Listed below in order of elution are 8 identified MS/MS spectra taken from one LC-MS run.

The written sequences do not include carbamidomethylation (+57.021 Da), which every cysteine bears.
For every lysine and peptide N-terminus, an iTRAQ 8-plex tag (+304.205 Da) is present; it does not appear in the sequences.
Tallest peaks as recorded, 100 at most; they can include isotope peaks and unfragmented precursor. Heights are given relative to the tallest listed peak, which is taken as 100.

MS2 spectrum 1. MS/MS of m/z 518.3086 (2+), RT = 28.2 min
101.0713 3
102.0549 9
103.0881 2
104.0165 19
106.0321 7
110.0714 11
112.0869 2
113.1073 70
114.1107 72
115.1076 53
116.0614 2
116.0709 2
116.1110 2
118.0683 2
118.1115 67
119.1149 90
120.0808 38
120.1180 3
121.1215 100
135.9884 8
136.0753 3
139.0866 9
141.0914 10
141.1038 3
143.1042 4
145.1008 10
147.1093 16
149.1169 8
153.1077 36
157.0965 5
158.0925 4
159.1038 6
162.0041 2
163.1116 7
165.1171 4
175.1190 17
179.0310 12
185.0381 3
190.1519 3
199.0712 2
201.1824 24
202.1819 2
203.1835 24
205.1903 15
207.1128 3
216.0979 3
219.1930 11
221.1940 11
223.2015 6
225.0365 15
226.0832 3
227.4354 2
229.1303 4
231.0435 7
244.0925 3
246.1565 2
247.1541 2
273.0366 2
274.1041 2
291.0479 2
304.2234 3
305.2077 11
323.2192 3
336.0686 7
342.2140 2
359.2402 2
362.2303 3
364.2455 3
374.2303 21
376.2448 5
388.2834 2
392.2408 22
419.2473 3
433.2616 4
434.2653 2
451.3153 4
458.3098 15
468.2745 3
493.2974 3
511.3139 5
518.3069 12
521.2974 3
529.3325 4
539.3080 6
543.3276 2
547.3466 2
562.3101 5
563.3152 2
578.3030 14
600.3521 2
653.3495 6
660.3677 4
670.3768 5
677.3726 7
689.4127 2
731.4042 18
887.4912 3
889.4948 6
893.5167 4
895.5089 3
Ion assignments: 175.1190: y(1) +R, 246.1565: y(2) +A, 359.2402: y(3) +L, 458.3098: y(4) +V, 660.3677: y(6) +SD, 376.2448: b(1) +A, 578.3030: b(3) +SD, 677.3726: b(4) +V, 158.0925: y(1)-NH3, 229.1303: y(2)-NH3, 342.2140: y(3)-NH3, 518.3069: parent^2+, 112.0869: imm(R-NH3), 113.1073: reporter ion, 114.1107: reporter ion, 115.1076: reporter ion, 116.1110: reporter ion, 118.1115: reporter ion, 119.1149: reporter ion, 120.1180: reporter ion, 121.1215: reporter ion
Candidate peptides:
1. ASDVLAR - 90%
Monoisotopic mass: 1034.6027 Da; Explained intensity: 50%; Cleavages seen: 5 of 6

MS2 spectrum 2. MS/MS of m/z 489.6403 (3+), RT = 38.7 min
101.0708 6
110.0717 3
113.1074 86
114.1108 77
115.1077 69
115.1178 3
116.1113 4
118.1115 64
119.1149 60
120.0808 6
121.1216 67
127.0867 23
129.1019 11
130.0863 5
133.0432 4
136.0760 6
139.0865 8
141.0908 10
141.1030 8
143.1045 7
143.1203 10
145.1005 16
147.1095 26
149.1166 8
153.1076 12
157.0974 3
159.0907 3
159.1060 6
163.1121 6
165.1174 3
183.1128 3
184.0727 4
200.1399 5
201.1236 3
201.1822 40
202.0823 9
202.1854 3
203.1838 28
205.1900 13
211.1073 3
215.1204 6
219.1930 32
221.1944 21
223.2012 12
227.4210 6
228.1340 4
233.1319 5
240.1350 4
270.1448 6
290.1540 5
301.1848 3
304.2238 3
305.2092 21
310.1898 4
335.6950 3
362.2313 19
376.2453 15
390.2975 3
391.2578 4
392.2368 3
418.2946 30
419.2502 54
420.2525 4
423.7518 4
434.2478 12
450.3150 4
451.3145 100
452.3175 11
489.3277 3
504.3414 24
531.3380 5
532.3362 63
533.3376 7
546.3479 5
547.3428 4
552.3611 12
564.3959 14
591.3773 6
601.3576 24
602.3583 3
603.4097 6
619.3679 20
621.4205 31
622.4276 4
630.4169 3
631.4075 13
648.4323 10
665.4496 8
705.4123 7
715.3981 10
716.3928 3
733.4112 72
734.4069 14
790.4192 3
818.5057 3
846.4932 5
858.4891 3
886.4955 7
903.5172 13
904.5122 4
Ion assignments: 451.3145: y(1) +K, 564.3959: y(2) +I, 621.4205: y(3) +G, 362.2313: b(1) +G, 419.2502: b(2) +G, 532.3362: b(3) +L, 619.3679: b(4) +S, 733.4112: b(5) +N, 846.4932: b(6) +L, 903.5172: b(7) +G, 603.4097: y(3)-H2O, 601.3576: b(4)-H2O, 715.3981: b(5)-H2O, 886.4955: b(7)-NH3, 391.2578: a(2), 504.3414: a(3), 591.3773: a(4), 705.4123: a(5), 183.1128: LS-H2O internal, 200.1399: NL-CO internal, 201.1236: LS internal, 202.0823: SN internal, 228.1340: NL internal, 305.2092: intact tag, 113.1074: reporter ion, 114.1108: reporter ion, 115.1077: reporter ion, 115.1178: reporter ion, 116.1113: reporter ion, 118.1115: reporter ion, 119.1149: reporter ion, 121.1216: reporter ion, 420.2525: b(2) iso1, 452.3175: y(1) iso1, 533.3376: b(3) iso1, 602.3583: b(4)-H2O iso1, 622.4276: y(3) iso1
Candidate peptides:
1. GGLSNLGIK - 99%
Monoisotopic mass: 1465.9078 Da; Explained intensity: 64%; Cleavages seen: 8 of 8

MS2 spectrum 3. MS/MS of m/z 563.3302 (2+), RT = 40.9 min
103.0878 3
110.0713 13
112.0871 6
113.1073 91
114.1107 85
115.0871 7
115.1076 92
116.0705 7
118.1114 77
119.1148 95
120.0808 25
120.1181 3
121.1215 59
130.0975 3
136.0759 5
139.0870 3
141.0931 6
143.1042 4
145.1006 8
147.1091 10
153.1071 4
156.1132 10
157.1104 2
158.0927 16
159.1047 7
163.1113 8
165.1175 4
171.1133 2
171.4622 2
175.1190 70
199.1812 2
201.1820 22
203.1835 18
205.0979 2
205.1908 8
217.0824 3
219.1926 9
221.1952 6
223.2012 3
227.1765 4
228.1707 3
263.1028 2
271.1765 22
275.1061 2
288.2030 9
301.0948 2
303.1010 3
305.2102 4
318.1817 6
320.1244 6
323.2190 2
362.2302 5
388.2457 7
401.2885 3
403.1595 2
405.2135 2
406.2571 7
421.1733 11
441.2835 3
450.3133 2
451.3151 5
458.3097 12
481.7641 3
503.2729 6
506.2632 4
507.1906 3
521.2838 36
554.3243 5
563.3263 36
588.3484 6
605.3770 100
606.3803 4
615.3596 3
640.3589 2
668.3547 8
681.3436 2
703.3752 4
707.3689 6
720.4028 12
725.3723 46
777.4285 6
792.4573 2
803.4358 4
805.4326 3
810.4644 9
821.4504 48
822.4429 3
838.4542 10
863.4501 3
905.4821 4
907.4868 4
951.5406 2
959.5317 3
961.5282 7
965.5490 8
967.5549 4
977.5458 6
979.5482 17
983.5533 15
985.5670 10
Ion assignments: 175.1190: y(1) +R, 288.2030: y(2) +L, 401.2885: y(3) +I, 458.3097: y(4) +G, 605.3770: y(5) +F, 720.4028: y(6) +D, 406.2571: b(1) +T, 521.2838: b(2) +D, 668.3547: b(3) +F, 725.3723: b(4) +G, 838.4542: b(5) +I, 951.5406: b(6) +L, 158.0927: y(1)-NH3, 271.1765: y(2)-NH3, 441.2835: y(4)-NH3, 588.3484: y(5)-NH3, 703.3752: y(6)-NH3, 503.2729: b(2)-H2O, 707.3689: b(4)-H2O, 640.3589: a(3), 810.4644: a(5), 554.3243: parent-H2O^2+, 171.1133: GI internal, 199.1812: IL-CO internal, 205.0979: FG internal, 227.1765: IL internal, 263.1028: DF internal, 318.1817: FGI internal, 320.1244: DFG internal, 112.0871: imm(R-NH3), 305.2102: intact tag, 113.1073: reporter ion, 114.1107: reporter ion, 115.1076: reporter ion, 118.1114: reporter ion, 119.1148: reporter ion, 120.1181: reporter ion, 121.1215: reporter ion, 606.3803: y(5) iso1
Candidate peptides:
1. TDFGILR - 99%
Monoisotopic mass: 1124.6497 Da; Explained intensity: 68%; Cleavages seen: 6 of 6

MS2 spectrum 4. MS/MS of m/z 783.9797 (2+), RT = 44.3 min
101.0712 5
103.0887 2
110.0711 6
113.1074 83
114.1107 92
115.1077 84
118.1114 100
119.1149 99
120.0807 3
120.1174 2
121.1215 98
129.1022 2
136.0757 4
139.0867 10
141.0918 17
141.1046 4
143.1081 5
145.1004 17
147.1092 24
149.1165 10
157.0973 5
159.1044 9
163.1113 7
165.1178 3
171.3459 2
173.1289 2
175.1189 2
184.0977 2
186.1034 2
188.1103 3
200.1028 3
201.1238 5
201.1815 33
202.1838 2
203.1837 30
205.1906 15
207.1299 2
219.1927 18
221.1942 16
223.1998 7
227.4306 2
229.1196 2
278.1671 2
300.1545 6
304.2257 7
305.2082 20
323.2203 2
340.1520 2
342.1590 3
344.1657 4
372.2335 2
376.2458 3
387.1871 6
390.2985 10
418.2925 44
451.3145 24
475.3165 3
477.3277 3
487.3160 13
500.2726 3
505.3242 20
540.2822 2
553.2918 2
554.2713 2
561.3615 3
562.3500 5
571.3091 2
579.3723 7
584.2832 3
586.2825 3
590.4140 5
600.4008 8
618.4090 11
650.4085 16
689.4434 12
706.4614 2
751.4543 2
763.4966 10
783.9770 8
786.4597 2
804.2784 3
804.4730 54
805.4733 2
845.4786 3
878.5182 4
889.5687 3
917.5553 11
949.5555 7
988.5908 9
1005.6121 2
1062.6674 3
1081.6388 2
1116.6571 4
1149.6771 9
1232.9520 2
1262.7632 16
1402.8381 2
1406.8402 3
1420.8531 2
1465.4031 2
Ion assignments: 451.3145: y(1) +K, 579.3723: y(2) +Q, 650.4085: y(3) +A, 763.4966: y(4) +I, 878.5182: y(5) +D, 949.5555: y(6) +A, 1149.6771: y(8) +SL, 418.2925: b(1) +I, 505.3242: b(2) +S, 618.4090: b(3) +L, 689.4434: b(4) +A, 804.4730: b(5) +D, 917.5553: b(6) +I, 988.5908: b(7) +A, 1116.6571: b(8) +Q, 561.3615: y(2)-H2O, 562.3500: y(2)-NH3, 487.3160: b(2)-H2O, 600.4008: b(3)-H2O, 786.4597: b(5)-H2O, 390.2985: a(1), 477.3277: a(2), 590.4140: a(3), 783.9770: parent^2+, 173.1289: SL-CO internal, 200.1028: AQ internal, 201.1238: SL internal, 300.1545: LAD internal, 387.1871: SLAD internal, 101.0712: imm(Q), 305.2082: intact tag, 113.1074: reporter ion, 114.1107: reporter ion, 115.1077: reporter ion, 118.1114: reporter ion, 119.1149: reporter ion, 120.1174: reporter ion, 121.1215: reporter ion, 805.4733: b(5) iso1
Candidate peptides:
1. ISLADIAQK - 99%
Monoisotopic mass: 1565.9602 Da; Explained intensity: 72%; Cleavages seen: 8 of 8

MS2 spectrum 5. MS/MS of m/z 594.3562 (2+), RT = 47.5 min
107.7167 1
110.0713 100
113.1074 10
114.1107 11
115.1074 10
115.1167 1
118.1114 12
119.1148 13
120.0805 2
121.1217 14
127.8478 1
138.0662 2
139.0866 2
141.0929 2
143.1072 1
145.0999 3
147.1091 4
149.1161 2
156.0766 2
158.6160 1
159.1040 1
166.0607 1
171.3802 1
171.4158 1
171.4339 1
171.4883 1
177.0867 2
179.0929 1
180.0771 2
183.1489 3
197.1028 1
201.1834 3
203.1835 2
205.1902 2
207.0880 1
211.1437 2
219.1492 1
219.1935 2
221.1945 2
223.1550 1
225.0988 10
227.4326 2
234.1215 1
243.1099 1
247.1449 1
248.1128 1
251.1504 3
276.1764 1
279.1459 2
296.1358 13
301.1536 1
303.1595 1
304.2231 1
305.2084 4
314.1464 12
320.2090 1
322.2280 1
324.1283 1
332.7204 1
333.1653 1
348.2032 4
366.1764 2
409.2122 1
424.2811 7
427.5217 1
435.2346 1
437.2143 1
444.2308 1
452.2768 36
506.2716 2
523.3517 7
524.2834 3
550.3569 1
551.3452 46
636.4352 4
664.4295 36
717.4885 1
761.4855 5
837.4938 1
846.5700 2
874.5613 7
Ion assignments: 177.0867: y(2) +SA, 314.1464: y(3) +H, 524.2834: y(5) +PL, 452.2768: b(1) +F, 551.3452: b(2) +V, 664.4295: b(3) +I, 761.4855: b(4) +P, 874.5613: b(5) +L, 296.1358: y(3)-H2O, 409.2122: y(4)-H2O, 506.2716: y(5)-H2O, 424.2811: a(1), 523.3517: a(2), 636.4352: a(3), 846.5700: a(5), 183.1489: IP-CO internal, 197.1028: HS-CO internal, 207.0880: HS-H2O internal, 211.1437: IP internal, 223.1550: LH-CO internal, 225.0988: HS internal, 251.1504: LH internal, 348.2032: PLH internal, 435.2346: PLHS internal, 110.0713: imm(H), 113.1074: reporter ion, 114.1107: reporter ion, 115.1074: reporter ion, 115.1167: reporter ion, 118.1114: reporter ion, 119.1148: reporter ion, 121.1217: reporter ion
Candidate peptides:
1. FVIPLHSA - 98%
Monoisotopic mass: 1186.7017 Da; Explained intensity: 85%; Cleavages seen: 6 of 7

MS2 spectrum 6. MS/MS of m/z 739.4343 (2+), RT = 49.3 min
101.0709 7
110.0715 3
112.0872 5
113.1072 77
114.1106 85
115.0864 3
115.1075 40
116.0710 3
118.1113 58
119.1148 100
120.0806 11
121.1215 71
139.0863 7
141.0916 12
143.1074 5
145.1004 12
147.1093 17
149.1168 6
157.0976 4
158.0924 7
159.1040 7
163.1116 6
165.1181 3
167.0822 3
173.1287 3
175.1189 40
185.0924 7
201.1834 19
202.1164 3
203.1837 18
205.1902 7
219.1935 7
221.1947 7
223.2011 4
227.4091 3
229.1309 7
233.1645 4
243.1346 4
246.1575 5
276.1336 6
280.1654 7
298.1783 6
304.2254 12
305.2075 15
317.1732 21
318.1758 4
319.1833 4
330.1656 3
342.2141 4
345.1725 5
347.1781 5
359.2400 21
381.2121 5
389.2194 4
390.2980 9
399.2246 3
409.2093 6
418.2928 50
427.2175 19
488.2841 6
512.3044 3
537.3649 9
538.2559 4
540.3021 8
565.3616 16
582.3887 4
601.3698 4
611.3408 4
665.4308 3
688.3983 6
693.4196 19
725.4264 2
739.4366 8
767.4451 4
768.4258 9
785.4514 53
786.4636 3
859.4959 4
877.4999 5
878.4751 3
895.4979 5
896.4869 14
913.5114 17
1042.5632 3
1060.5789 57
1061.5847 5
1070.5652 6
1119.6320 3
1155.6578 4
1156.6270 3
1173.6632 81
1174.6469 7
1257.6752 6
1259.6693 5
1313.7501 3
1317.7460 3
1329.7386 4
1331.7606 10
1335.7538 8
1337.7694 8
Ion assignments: 175.1189: y(1) +R, 246.1575: y(2) +A, 359.2400: y(3) +L, 488.2841: y(4) +E, 601.3698: y(5) +I, 688.3983: y(6) +S, 785.4514: y(7) +P, 913.5114: y(8) +Q, 1060.5789: y(9) +F, 418.2928: b(1) +L, 565.3616: b(2) +F, 693.4196: b(3) +Q, 877.4999: b(5) +PS, 1119.6320: b(7) +IE, 158.0924: y(1)-NH3, 229.1309: y(2)-NH3, 342.2141: y(3)-NH3, 767.4451: y(7)-H2O, 768.4258: y(7)-NH3, 895.4979: y(8)-H2O, 896.4869: y(8)-NH3, 1042.5632: y(9)-H2O, 859.4959: b(5)-H2O, 390.2980: a(1), 537.3649: a(2), 665.4308: a(3), 739.4366: parent^2+, 157.0976: PS-CO internal, 167.0822: PS-H2O internal, 185.0924: PS internal, 243.1346: IE internal, 276.1336: FQ internal, 280.1654: PSI-H2O internal, 298.1783: PSI internal, 330.1656: SIE internal, 427.2175: PSIE internal, 540.3021: PSIEL internal, 611.3408: PSIELA internal, 101.0709: imm(Q), 112.0872: imm(R-NH3), 113.1072: reporter ion, 114.1106: reporter ion, 115.1075: reporter ion, 118.1113: reporter ion, 119.1148: reporter ion, 121.1215: reporter ion, 1061.5847: y(9) iso1
Candidate peptides:
1. LFQPSIELAR - 99%
Monoisotopic mass: 1476.8607 Da; Explained intensity: 68%; Cleavages seen: 9 of 9

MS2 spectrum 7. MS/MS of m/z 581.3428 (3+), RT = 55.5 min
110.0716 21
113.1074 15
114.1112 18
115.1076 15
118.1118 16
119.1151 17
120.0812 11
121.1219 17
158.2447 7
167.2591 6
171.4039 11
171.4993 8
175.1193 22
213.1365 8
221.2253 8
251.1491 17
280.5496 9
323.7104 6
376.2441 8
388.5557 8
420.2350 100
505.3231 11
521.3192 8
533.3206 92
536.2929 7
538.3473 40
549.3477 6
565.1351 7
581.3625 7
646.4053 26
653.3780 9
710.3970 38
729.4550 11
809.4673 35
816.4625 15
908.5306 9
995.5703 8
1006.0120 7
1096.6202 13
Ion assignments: 175.1193: y(1) +R, 213.1365: y(3)^2+ +HI, 538.3473: y(4) +L, 653.3780: y(5) +D, 710.3970: y(6) +G, 809.4673: y(7) +V, 908.5306: y(8) +V, 995.5703: y(9) +S, 1096.6202: y(10) +T, 420.2350: b(1) +D, 533.3206: b(2) +I, 646.4053: b(3) +I, 521.3192: y(4)-NH3, 729.4550: b(4)-H2O, 816.4625: b(5)-H2O, 505.3231: a(2), 251.1491: LH internal, 110.0716: imm(H), 113.1074: reporter ion, 114.1112: reporter ion, 115.1076: reporter ion, 118.1118: reporter ion, 119.1151: reporter ion, 121.1219: reporter ion
Candidate peptides:
1. DIITSVVGDLHIR - 99%
Monoisotopic mass: 1741.0041 Da; Explained intensity: 83%; Cleavages seen: 11 of 12

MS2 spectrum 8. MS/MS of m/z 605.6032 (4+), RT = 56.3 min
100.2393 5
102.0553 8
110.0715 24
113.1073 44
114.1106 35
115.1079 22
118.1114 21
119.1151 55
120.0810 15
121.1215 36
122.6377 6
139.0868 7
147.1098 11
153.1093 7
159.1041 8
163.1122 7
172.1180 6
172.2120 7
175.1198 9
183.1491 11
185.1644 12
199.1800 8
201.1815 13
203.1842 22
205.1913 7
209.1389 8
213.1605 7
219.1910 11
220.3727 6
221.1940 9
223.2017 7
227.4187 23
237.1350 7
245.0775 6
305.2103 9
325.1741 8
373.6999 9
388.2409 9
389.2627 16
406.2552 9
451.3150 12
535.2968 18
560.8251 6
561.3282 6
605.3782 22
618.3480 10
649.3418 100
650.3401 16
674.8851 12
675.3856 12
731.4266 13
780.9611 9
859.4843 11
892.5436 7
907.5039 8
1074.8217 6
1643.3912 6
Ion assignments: 175.1198: y(1) +R, 389.2627: y(4)^2+ +KIG, 892.5436: y(5) +D, 560.8251: y(7)^2+ +EV, 618.3480: y(8)^2+ +D, 674.8851: y(9)^2+ +I, 731.4266: y(10)^2+ +L, 780.9611: y(11)^2+ +V, 406.2552: b(1) +T, 535.2968: b(2) +E, 649.3418: b(3) +N, 859.4843: b(5) +PL, 102.0553: imm(E), 305.2103: intact tag, 113.1073: reporter ion, 114.1106: reporter ion, 115.1079: reporter ion, 118.1114: reporter ion, 119.1151: reporter ion, 121.1215: reporter ion, 561.3282: y(7)^2+ iso1, 650.3401: b(3) iso1, 675.3856: y(9)^2+ iso1
Candidate peptides:
1. TENPLVLIDEVDKIGR - 99%
Monoisotopic mass: 2418.3943 Da; Explained intensity: 59%; Cleavages seen: 11 of 15

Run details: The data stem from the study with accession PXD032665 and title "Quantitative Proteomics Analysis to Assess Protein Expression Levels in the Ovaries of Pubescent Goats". Sample from Capra hircus. Sample conditions: strain: Anhui white goat; material: ovary; itraq mix: prepubertal and pubertal ovaries. Enzyme used for proteolysis: trypsin. Instrument of acquisition: Q Exactive HF.